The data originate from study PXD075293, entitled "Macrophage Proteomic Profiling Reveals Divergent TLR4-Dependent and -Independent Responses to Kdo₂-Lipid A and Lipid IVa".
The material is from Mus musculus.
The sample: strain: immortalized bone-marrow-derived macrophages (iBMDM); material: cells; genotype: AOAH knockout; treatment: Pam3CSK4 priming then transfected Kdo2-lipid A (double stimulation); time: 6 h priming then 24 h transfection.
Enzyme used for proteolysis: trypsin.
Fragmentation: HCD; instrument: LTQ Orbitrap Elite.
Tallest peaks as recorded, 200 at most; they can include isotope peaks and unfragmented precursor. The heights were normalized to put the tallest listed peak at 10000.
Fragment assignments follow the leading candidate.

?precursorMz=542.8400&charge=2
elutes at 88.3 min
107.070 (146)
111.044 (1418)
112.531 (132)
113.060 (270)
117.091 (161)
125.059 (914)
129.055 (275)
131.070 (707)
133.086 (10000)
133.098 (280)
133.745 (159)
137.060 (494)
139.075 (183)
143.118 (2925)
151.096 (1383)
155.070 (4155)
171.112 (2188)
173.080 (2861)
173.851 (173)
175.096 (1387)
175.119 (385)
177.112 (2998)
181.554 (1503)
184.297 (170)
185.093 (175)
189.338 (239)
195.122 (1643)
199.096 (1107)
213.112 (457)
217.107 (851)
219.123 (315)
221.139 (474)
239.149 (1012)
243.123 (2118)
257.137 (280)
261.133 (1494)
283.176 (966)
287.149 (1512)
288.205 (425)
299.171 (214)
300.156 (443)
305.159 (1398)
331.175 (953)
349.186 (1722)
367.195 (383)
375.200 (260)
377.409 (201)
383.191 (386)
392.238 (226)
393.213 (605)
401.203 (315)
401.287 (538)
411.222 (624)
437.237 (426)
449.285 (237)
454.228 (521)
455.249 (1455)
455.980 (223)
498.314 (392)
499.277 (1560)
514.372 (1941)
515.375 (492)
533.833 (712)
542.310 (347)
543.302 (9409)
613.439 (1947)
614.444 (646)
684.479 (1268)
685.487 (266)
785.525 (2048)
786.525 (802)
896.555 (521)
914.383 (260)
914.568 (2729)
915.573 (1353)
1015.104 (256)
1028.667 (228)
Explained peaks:
ion	m/z
y1 +R	175.119
y2 +L	288.205
y3 +L	401.287
y4 +L	514.372
y5 +V	613.439
y6 +A	684.479
y7 +T	785.525
y8 +E	914.568
b2 +AV	171.112
b3 +E	300.156
b4 +T	401.203
y8-H2O	896.555
y9-H2O++	498.314
b4-H2O	383.191
b5-H2O	454.228
a2	143.118
precursor-H2O++	533.833
y4 M+1	515.375
y5 M+1	614.444
y6 M+1	685.487
y7 M+1	786.525
y8 M+1	915.573
Leading candidate: AVETAVLLLR
ID confidence: 99%
PTMs: none; Elemental formula: C49H89N13O14; Monoisotopic mass: 1083.6652 Da; Explained intensity: 27%; Bond coverage: 8 of 9; Source protein: T-complex protein 1 subunit gamma (Cct3, P80318); Residues: 509-518; Taxon: Mus musculus; Precursor neutral mass: 1083.665 Da; Specificity: one end was not made by the enzyme; Order not shown by the fragments: A1-V2